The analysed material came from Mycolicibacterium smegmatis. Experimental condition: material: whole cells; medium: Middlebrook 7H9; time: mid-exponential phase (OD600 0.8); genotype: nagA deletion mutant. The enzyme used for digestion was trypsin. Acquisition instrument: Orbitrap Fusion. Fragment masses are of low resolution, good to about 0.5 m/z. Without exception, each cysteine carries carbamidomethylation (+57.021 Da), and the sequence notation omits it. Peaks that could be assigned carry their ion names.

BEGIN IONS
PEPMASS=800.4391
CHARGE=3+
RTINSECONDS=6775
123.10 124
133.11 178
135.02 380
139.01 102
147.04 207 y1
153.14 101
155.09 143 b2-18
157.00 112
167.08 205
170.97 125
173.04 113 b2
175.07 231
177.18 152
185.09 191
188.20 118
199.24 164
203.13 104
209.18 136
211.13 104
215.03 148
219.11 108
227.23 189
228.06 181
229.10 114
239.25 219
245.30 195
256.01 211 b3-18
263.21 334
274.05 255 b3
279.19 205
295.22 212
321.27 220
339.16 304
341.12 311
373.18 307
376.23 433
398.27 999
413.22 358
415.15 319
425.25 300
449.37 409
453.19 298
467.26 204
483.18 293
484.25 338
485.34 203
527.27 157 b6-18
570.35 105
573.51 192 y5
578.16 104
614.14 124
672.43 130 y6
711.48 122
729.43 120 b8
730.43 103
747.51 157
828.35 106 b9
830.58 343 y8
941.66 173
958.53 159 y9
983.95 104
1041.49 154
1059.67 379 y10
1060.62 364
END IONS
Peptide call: DGTITGLAVEAGAAITQGTVIAEIK
Assignment confidence: very likely
Alternative assignments: none
Modifications: none
Theoretical neutral mass: 2398.2955 Da
Explained intensity: 18%
Backbone bonds with an ion: 10 of 24
Species: Mycolicibacterium smegmatis
Observed mass: 2398.295 Da